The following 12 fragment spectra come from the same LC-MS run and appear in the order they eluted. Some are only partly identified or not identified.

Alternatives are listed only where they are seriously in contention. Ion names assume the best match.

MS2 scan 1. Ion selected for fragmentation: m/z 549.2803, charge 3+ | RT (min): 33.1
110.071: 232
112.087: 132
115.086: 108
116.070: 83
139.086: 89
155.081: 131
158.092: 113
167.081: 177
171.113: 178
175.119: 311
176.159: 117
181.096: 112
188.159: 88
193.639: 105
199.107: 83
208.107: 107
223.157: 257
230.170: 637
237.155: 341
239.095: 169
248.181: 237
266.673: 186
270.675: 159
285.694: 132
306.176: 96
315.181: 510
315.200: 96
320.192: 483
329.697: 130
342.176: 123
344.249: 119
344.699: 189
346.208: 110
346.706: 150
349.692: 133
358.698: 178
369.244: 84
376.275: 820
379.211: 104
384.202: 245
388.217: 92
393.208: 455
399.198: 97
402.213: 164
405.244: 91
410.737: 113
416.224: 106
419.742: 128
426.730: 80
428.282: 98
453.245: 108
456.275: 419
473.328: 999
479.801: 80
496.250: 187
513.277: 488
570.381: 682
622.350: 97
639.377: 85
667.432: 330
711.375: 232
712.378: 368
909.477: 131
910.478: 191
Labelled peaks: 175.119 is y_1 | 416.224 is y_4 | 513.277 is y_5 | 711.375 is y_7 | 909.477 is y_9 | 193.639 is b_1++ | 237.155 is b_2++ | 158.092 is y_1-NH3 | 342.176 is y_3-NH3 | 399.198 is y_4-NH3 | 496.250 is y_5-NH3 | 456.275 is b_2-NH3 | 639.377 is b_4-H3PO4 | 320.192 is b_4-H3PO4++ | 112.087 is Imm-R-NH3 | 230.170 is tag ion
Assignment: [TMT6plex]-RSPS[Phospho]PTPTPGPSR, almost certain, 98%
PTMs: a TMT 6/10/11-plex tag on the N-terminus and phosphorylation on S4; Precursor error: +0.2 ppm; Bond coverage: 7 of 12; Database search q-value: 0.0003; Source protein: Histone H3-like centromeric protein A (CENPA, P49450)

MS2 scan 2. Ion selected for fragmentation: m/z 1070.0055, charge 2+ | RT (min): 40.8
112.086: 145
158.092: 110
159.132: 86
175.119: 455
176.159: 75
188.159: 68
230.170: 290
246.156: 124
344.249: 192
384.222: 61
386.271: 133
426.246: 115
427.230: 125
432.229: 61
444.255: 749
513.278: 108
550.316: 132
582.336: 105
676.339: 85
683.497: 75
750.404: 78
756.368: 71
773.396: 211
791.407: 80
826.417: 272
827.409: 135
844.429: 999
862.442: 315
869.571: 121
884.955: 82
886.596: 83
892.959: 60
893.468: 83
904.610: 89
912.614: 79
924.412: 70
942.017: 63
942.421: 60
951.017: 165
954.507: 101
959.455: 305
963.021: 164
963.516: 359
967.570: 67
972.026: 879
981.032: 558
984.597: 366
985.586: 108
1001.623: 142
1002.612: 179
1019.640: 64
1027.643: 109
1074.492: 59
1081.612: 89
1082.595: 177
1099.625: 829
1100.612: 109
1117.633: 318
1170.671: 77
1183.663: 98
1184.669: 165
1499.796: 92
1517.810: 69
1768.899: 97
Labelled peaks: 175.119 is y_1 | 246.156 is y_2 | 444.255 is y_4 | 386.271 is b_1 | 158.092 is y_1-NH3 | 426.246 is y_4-H2O | 427.230 is y_4-NH3 | 513.278 is y_5-H3PO4 | 676.339 is y_6-H3PO4 | 773.396 is y_7-H3PO4 | 844.429 is y_8-H3PO4 | 959.455 is y_9-H3PO4 | 1074.492 is y_10-H3PO4 | 869.571 is b_4-H3PO4 | 984.597 is b_5-H3PO4 | 1099.625 is b_6-H3PO4 | 1170.671 is b_7-H3PO4 | 756.368 is b_9-NH3++ | 112.086 is Imm-R-NH3 | 230.170 is tag ion
Assignment: [TMT6plex]-RK[TMT6plex]GS[Phospho]DDAPYS[Phospho]PTAR, almost certain, 98%
PTMs: a TMT 6/10/11-plex tag on the N-terminus, a TMT 6/10/11-plex tag on K2, phosphorylation on S4 and phosphorylation on S10; Precursor error: +0.0 ppm; Bond coverage: 4 of 13; Source protein: Lysine-specific demethylase PHF2 (PHF2, O75151)

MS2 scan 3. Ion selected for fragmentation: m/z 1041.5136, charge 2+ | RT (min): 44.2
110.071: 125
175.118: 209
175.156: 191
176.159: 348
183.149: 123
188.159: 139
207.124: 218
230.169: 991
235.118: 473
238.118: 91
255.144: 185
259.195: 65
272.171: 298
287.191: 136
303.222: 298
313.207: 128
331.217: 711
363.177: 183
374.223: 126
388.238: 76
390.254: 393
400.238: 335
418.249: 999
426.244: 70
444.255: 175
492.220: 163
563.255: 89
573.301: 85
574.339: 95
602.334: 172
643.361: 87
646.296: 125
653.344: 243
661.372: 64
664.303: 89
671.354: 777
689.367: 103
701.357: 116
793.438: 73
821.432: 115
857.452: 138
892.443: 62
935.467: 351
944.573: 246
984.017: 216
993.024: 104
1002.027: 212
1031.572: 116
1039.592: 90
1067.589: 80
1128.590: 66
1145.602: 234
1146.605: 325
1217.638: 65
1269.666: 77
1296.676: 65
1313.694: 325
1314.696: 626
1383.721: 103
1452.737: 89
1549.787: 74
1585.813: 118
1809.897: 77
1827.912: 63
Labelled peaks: 175.118 is y_1 | 272.171 is y_2 | 444.255 is y_4 | 573.301 is y_5 | 701.357 is y_6 | 935.467 is y_8 | 1145.602 is y_10 | 1313.694 is y_12 | 331.217 is b_1 | 418.249 is b_2 | 602.334 is b_4 | 255.144 is y_2-NH3 | 426.244 is y_4-H2O | 1296.676 is y_12-NH3 | 400.238 is b_2-H2O | 671.354 is b_5-H3PO4 | 303.222 is a_1 | 390.254 is a_2 | 574.339 is a_4 | 207.124 is int PH-CO | 235.118 is int PH | 363.177 is int PHQ | 492.220 is int PHQE | 563.255 is int PHQEA | 664.303 is int PHQEAT | 110.071 is Imm-H | 230.169 is tag ion | 1146.605 is y_10 13C
Assignment: [TMT6plex]-TSPSS[Phospho]PAPLPHQEATPR, almost certain, 98%
PTMs: a TMT 6/10/11-plex tag on the N-terminus and phosphorylation on S5; Precursor error: -0.9 ppm; Bond coverage: 11 of 16; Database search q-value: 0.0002; Source protein: Anion exchange protein 2 (SLC4A2, P04920)

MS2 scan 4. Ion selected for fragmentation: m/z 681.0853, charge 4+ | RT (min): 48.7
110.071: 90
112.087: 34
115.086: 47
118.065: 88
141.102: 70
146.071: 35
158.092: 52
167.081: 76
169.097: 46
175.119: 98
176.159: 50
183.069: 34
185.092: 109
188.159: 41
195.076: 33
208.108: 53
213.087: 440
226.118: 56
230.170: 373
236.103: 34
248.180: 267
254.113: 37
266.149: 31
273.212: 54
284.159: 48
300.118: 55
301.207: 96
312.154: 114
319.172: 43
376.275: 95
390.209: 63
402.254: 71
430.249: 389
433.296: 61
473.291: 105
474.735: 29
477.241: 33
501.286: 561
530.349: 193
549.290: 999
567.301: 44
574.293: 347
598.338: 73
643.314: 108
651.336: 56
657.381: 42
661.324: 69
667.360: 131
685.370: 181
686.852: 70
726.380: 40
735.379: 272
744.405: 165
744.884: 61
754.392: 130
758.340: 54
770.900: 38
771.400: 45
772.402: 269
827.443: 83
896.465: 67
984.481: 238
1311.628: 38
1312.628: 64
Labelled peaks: 175.119 is y_1 | 319.172 is y_3 | 390.209 is y_4 | 477.241 is y_5 | 574.293 is y_6 | 301.207 is b_1 | 430.249 is b_2 | 501.286 is b_3 | 598.338 is b_4 | 685.370 is b_5 | 772.402 is b_6 | 984.481 is b_8 | 158.092 is y_1-NH3 | 643.314 is y_7-H3PO4 | 758.340 is y_8-H3PO4 | 651.336 is y_11-H3PO4++ | 686.852 is y_12-H3PO4++ | 735.379 is y_13-H3PO4++ | 770.900 is y_14-H3PO4++ | 667.360 is b_5-H2O | 754.392 is b_6-H2O | 273.212 is a_1 | 402.254 is a_2 | 473.291 is a_3 | 744.405 is a_6 | 141.102 is int AP-CO | 167.081 is int PS-H2O | 169.097 is int AP | 185.092 is int PS | 213.087 is int PD | 226.118 is int PAG | 300.118 is int SPD | 312.154 is int PDV | 827.443 is int PAGK[TMT6plex]ED | 112.087 is Imm-R-NH3 | 230.170 is tag ion | 771.400 is y_14-H3PO4++ 13C
Assignment: [TMT6plex]-AEAPSSPDVAPAGK[TMT6plex]EDS[Phospho]PSASGR, almost certain, 99%
PTMs: a TMT 6/10/11-plex tag on the N-terminus, a TMT 6/10/11-plex tag on K14 and phosphorylation on S17; Precursor error: +2.2 ppm; Bond coverage: 12 of 22; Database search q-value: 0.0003; Source protein: PHD and RING finger domain-containing protein 1 (PHRF1, Q9P1Y6)

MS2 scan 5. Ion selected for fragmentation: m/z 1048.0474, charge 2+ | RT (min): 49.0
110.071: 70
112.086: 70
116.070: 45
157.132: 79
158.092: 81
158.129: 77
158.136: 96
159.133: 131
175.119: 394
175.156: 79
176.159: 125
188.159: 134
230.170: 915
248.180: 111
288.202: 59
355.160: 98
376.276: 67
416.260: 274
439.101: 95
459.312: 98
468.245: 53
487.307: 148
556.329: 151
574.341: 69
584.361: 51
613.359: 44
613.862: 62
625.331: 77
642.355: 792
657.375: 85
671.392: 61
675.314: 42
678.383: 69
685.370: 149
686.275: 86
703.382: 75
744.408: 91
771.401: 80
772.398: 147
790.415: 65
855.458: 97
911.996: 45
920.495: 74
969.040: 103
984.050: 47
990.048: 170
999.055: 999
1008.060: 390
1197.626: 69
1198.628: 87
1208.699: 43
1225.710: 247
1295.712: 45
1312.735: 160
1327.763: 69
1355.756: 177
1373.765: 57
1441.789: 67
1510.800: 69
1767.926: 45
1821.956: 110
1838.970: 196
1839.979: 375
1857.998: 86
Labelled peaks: 175.119 is y_1 | 288.202 is y_2 | 416.260 is y_3 | 642.355 is y_5 | 771.401 is y_6 | 1225.710 is y_8 | 613.359 is y_8++ | 1312.735 is y_9 | 1441.789 is y_10 | 487.307 is b_2 | 158.092 is y_1-NH3 | 625.331 is y_5-NH3 | 1295.712 is y_9-NH3 | 1510.800 is y_11-H3PO4 | 556.329 is b_3-H3PO4 | 685.370 is b_4-H3PO4 | 772.398 is b_5-H3PO4 | 613.862 is b_7-H3PO4++ | 1355.756 is b_8-H3PO4 | 678.383 is b_8-H3PO4++ | 855.458 is b_11-H3PO4++ | 911.996 is b_12-H3PO4++ | 459.312 is a_2 | 999.055 is p-H3PO4++ | 355.160 is int PEQ | 468.245 is int PEQL | 584.361 is int PK[TMT6plex]E | 671.392 is int ESPK[TMT6plex] | 112.086 is Imm-R-NH3 | 230.170 is tag ion
Assignment: [Acetyl]-SK[TMT6plex]S[Phospho]ESPK[TMT6plex]EPEQLR, more likely than not, 75% or [Acetyl]-SK[TMT6plex]SES[Phospho]PK[TMT6plex]EPEQLR, less likely, 20%

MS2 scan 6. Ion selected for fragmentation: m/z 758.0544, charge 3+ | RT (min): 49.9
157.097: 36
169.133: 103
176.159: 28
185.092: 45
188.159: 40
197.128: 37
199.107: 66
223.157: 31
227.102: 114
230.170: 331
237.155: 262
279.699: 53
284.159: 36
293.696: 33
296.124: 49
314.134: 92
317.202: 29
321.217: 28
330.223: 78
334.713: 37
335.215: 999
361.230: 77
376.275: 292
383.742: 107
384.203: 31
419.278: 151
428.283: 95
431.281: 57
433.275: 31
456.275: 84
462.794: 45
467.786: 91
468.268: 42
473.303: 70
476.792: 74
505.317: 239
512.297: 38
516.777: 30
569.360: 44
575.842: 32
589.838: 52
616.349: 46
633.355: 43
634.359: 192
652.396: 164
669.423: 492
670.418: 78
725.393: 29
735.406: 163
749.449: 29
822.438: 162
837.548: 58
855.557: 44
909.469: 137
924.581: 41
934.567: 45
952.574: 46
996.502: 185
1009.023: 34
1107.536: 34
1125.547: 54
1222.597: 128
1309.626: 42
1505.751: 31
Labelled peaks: 376.275 is y_1 | 505.317 is y_2 | 634.359 is y_3 | 735.406 is y_4 | 822.438 is y_5 | 909.469 is y_6 | 996.502 is y_7 | 1125.547 is y_8 | 1222.597 is y_9 | 1309.626 is y_10 | 1505.751 is y_12 | 317.202 is b_1 | 473.303 is b_2 | 237.155 is b_2++ | 293.696 is b_3++ | 384.203 is b_4++ | 616.349 is y_3-H2O | 1107.536 is y_8-H2O | 456.275 is b_2-NH3 | 569.360 is b_3-NH3 | 669.423 is b_4-H3PO4 | 335.215 is b_4-H3PO4++ | 383.742 is b_5-H3PO4++ | 433.275 is b_6-H3PO4++ | 952.574 is b_7-H3PO4 | 476.792 is b_7-H3PO4++ | 516.777 is b_7-H2O++ | 589.838 is b_9-H3PO4++ | 633.355 is b_10-H3PO4++ | 725.393 is p-H3PO4+++ | 157.097 is int SP-CO | 169.133 is int PV-CO | 185.092 is int SP | 197.128 is int PV | 199.107 is int PE-CO | 227.102 is int PE | 284.159 is int PVS | 296.124 is int SPE-H2O | 314.134 is int SPE | 230.170 is tag ion
Assignment: [TMT6plex]-SRLT[Phospho]PVSPESSSTEEK[TMT6plex], almost certain, 99%
PTMs: a TMT 6/10/11-plex tag on the N-terminus, phosphorylation on T4 and a TMT 6/10/11-plex tag on K16; Precursor error: +0.6 ppm; Bond coverage: 14 of 15; Source protein: Sequestosome-1 (SQSTM1, Q13501)

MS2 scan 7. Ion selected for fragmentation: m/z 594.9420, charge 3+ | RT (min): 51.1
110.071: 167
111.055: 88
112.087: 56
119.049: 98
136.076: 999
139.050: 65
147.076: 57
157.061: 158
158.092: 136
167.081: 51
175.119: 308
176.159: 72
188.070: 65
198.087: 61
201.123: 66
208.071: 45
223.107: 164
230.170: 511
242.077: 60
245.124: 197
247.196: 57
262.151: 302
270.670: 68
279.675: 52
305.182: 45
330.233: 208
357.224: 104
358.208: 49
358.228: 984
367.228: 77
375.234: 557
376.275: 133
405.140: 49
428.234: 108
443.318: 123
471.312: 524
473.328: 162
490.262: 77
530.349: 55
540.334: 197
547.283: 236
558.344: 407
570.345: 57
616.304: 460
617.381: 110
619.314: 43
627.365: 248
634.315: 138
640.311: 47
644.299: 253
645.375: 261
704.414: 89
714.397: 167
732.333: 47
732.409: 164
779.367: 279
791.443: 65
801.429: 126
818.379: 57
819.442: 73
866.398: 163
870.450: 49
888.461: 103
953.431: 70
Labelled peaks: 175.119 is y_1 | 262.151 is y_2 | 375.234 is y_3 | 490.262 is y_4 | 547.283 is y_5 | 358.228 is b_1 | 471.312 is b_2 | 558.344 is b_3 | 645.375 is b_4 | 732.409 is b_5 | 819.442 is b_6 | 158.092 is y_1-NH3 | 245.124 is y_2-NH3 | 357.224 is y_3-H2O | 358.208 is y_3-NH3 | 616.304 is y_6-H3PO4 | 779.367 is y_7-H3PO4 | 866.398 is y_8-H3PO4 | 953.431 is y_9-H3PO4 | 540.334 is b_3-H2O | 627.365 is b_4-H2O | 714.397 is b_5-H2O | 801.429 is b_6-H2O | 888.461 is b_7-H2O | 330.233 is a_1 | 443.318 is a_2 | 530.349 is a_3 | 617.381 is a_4 | 704.414 is a_5 | 791.443 is a_6 | 201.123 is int LS | 112.087 is Imm-R-NH3 | 136.076 is Imm-Y | 230.170 is tag ion
Assignment: [TMT6plex]-QLSSSSSYS[Phospho]GDISR, highly likely, 85% or [TMT6plex]-QLSSSSS[Phospho]YSGDISR, less likely, 10%
PTMs: a TMT 6/10/11-plex tag on the N-terminus and phosphorylation on S9; Precursor error: +0.3 ppm; Bond coverage: 11 of 13; Source protein: Multidrug resistance-associated protein 1 (ABCC1, P33527)

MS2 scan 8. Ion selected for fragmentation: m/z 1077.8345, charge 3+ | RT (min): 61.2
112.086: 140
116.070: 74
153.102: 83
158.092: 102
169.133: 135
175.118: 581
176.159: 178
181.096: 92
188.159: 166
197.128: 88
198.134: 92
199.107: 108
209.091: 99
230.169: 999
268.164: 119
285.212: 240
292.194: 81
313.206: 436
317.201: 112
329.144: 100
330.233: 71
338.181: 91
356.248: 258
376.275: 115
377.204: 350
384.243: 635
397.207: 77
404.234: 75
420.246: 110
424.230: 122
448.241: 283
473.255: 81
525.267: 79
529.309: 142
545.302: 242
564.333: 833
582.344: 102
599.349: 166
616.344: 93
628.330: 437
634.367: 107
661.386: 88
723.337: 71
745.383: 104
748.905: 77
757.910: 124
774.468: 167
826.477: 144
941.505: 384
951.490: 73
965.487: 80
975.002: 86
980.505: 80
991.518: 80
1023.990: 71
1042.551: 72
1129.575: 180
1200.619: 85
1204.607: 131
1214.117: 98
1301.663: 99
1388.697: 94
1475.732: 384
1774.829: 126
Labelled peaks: 175.118 is y_1 | 745.383 is y_6 | 941.505 is y_8 | 1042.551 is y_9 | 1129.575 is y_10 | 1200.619 is y_11 | 1301.663 is y_12 | 1388.697 is y_13 | 1475.732 is y_14 | 1774.829 is y_17 | 377.204 is b_1 | 448.241 is b_2 | 158.092 is y_1-NH3 | 1204.607 is y_23-H3PO4++ | 384.243 is b_2-CH4SO | 628.330 is b_4-H3PO4 | 420.246 is a_2 | 268.164 is int PVA | 329.144 is int AEQ | 397.207 is int PVAE | 525.267 is int PVAEQ | 112.086 is Imm-R-NH3 | 230.169 is tag ion
Assignment: [TMT6plex]-M[Oxidation]APT[Phospho]PIPTRS[Phospho]PSDSSTASTPVAEQIER, highly likely, 85% or [TMT6plex]-M[Oxidation]APT[Phospho]PIPT[Phospho]RSPSDSSTASTPVAEQIER, less likely, 10%
PTMs: a TMT 6/10/11-plex tag on the N-terminus, oxidation on M1, phosphorylation on T4 and phosphorylation on S10; Precursor error: +1.4 ppm; Bond coverage: 12 of 26; Source protein: Drebrin (DBN1, Q16643)

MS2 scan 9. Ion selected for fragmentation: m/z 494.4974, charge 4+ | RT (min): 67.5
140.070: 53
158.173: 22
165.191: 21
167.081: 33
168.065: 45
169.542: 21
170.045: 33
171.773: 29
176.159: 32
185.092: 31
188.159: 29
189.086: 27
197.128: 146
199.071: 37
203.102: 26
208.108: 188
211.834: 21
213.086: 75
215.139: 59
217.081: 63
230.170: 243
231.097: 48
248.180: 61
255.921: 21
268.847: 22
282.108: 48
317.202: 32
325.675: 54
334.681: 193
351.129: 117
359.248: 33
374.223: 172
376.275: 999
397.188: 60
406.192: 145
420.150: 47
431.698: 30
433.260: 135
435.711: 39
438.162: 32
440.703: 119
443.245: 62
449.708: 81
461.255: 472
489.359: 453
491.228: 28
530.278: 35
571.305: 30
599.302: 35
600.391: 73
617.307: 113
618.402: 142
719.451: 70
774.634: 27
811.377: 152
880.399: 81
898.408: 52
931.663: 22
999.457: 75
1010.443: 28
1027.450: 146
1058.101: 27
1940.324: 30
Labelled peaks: 376.275 is y_1 | 489.359 is y_2 | 618.402 is y_3 | 719.451 is y_4 | 317.202 is b_1 | 374.223 is b_2 | 461.255 is b_3 | 359.248 is y_1-NH3 | 600.391 is y_3-H2O | 443.245 is b_3-H2O | 530.278 is b_4-H2O | 617.307 is b_5-H3PO4 | 433.260 is a_3 | 185.092 is int PD-CO | 189.086 is int SE-CO | 197.128 is int IT-H2O | 199.071 is int SE-H2O | 203.102 is int TE-CO | 213.086 is int PD | 215.139 is int IT | 217.081 is int SE | 231.097 is int TE | 230.170 is tag ion
Assignment: [TMT6plex]-SGSSS[Phospho]PDSEITELK[TMT6plex], more likely than not, 80% or [TMT6plex]-SGSS[Phospho]SPDSEITELK[TMT6plex], less likely, 10% or [TMT6plex]-SGSSSPDS[Phospho]EITELK[TMT6plex], less likely, 5%
Source protein: CTP synthase 1 (CTPS1, P17812)

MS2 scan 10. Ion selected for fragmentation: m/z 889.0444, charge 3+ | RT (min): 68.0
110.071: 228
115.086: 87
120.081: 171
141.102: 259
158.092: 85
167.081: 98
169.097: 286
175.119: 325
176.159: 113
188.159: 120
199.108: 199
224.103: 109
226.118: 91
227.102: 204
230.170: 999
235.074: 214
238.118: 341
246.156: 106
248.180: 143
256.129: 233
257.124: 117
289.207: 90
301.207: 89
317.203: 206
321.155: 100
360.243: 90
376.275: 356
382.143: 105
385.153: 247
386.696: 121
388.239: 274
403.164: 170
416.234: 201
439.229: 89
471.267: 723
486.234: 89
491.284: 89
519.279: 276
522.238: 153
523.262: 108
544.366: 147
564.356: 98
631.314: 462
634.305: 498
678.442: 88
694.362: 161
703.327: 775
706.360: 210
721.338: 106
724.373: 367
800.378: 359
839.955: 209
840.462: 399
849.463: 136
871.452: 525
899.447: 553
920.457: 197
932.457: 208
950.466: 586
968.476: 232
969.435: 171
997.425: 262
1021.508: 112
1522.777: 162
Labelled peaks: 175.119 is y_1 | 246.156 is y_2 | 471.267 is y_5 | 317.203 is b_1 | 388.239 is b_2 | 519.279 is b_3 | 634.305 is b_4 | 997.425 is b_7 | 158.092 is y_1-NH3 | 724.373 is y_8-H3PO4 | 403.164 is y_8-NH3++ | 950.466 is y_10-H3PO4 | 1021.508 is y_11-H3PO4 | 703.327 is b_5-H3PO4 | 800.378 is b_6-H3PO4 | 899.447 is b_7-H3PO4 | 289.207 is a_1 | 360.243 is a_2 | 491.284 is a_3 | 969.435 is a_7 | 141.102 is int PA-CO | 169.097 is int PA | 199.108 is int PE-CO | 226.118 is int PGA | 227.102 is int PE | 235.074 is int SM[Oxidation] | 238.118 is int PAS-H2O | 256.129 is int PAS | 382.143 is int SM[Oxidation]F | 120.081 is Imm-F | 230.170 is tag ion
Assignment: [TMT6plex]-SAMDS[Phospho]PVPASM[Oxidation]FAPEPSS[Phospho]PGAAR, more likely than not, 70% or [TMT6plex]-SAMDS[Phospho]PVPASM[Oxidation]FAPEPS[Phospho]SPGAAR, less likely, 25%
Source protein: GTP-binding protein 1 (GTPBP1, O00178)

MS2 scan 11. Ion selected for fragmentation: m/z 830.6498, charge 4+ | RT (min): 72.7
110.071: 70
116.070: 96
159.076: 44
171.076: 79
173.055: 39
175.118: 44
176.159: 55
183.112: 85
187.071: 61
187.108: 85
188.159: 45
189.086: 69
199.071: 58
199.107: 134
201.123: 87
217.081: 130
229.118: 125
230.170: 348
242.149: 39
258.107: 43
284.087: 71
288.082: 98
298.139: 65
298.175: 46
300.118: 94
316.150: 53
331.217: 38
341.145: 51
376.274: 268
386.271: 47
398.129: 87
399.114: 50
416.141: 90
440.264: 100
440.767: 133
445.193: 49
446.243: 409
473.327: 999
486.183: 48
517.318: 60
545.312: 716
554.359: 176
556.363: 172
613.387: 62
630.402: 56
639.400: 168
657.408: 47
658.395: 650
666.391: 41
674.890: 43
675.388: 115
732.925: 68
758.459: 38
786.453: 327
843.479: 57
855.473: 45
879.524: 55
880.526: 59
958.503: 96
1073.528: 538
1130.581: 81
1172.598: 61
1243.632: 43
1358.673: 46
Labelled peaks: 376.274 is y_1 | 473.327 is y_2 | 331.217 is b_1 | 446.243 is b_2 | 545.312 is b_3 | 658.395 is b_4 | 786.453 is b_5 | 843.479 is b_6 | 958.503 is b_7 | 1073.528 is b_8 | 1172.598 is b_9 | 1243.632 is b_10 | 556.363 is y_3-H3PO4 | 657.408 is y_4-H3PO4 | 517.318 is a_3 | 630.402 is a_4 | 758.459 is a_5 | 159.076 is int AD-CO | 171.076 is int TS-H2O | 173.055 is int GD | 187.071 is int AD | 187.108 is int VS | 189.086 is int TS | 199.071 is int SE-H2O | 201.123 is int EV-CO | 217.081 is int SE | 229.118 is int EV | 242.149 is int IQ | 258.107 is int ADA | 288.082 is int GDD | 298.139 is int SEV-H2O | 316.150 is int SEV | 416.141 is int QGDD | 445.193 is int SEVE | 230.170 is tag ion
Assignment: [TMT6plex]-TDVIQGDDVADATSEVEVSSTSETT[Phospho]PK[TMT6plex], highly likely, 95%
PTMs: a TMT 6/10/11-plex tag on the N-terminus, phosphorylation on T25 and a TMT 6/10/11-plex tag on K27; Precursor error: +1.7 ppm; Bond coverage: 12 of 26; Source protein: E3 SUMO-protein ligase RanBP2 (RANBP2, P49792)

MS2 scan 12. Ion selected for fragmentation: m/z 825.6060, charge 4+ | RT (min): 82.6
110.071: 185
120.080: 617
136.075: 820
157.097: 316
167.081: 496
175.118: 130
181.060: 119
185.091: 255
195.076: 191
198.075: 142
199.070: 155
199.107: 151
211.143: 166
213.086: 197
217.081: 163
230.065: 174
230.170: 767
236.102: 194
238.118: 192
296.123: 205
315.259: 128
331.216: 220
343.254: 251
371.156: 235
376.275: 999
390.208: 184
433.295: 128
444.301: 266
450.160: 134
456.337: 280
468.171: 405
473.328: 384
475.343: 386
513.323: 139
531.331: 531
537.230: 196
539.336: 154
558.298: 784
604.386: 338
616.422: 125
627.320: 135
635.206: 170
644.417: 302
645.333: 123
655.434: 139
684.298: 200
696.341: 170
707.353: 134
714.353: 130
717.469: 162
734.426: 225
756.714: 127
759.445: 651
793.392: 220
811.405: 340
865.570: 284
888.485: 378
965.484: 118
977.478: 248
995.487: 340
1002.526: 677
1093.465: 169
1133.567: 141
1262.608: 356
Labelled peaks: 175.118 is y_1 | 390.208 is y_4 | 558.298 is y_6 | 1093.465 is y_11 | 331.216 is b_1 | 444.301 is b_2 | 531.331 is b_3 | 644.417 is b_4 | 759.445 is b_5 | 888.485 is b_6 | 1002.526 is b_7 | 1133.567 is b_8 | 1262.608 is b_9 | 627.320 is y_7-H3PO4 | 714.353 is y_8-H3PO4 | 811.405 is y_9-H3PO4 | 995.487 is y_11-H3PO4 | 513.323 is b_3-H2O | 616.422 is a_4 | 157.097 is int PS-CO | 167.081 is int PS-H2O | 185.091 is int PS | 199.107 is int PT | 371.156 is int PTGD | 635.206 is int PS[Phospho]PTGD | 120.080 is Imm-F | 136.075 is Imm-Y | 230.170 is tag ion
Assignment: [TMT6plex]-TISIDENMEPS[Phospho]PTGDFYPSPSS[Phospho]PAAGSR, about even, 50% or [TMT6plex]-TISIDENMEPS[Phospho]PTGDFYPSPS[Phospho]SPAAGSR, less likely, 15% or [TMT6plex]-TISIDENMEPSPTGDFY[Phospho]PSPSS[Phospho]PAAGSR, less likely, 10% or [TMT6plex]-TISIDENMEPSPT[Phospho]GDFYPSPSS[Phospho]PAAGSR, less likely, 10%
Source protein: Nuclear factor 1 B-type (NFIB, O00712)

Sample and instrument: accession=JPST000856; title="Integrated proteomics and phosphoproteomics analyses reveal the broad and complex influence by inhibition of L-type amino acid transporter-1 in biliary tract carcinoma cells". Organism of origin: Homo sapiens. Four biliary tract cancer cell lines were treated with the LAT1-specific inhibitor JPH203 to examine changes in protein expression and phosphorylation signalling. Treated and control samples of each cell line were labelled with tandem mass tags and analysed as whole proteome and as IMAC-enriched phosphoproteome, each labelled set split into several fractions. The sample: strain: KKU-100; material: biliary tract cancer cells; extract: IMAC phosphopeptide enrichment. Protein cleavage by trypsin. The instrument in this experiment was Q Exactive.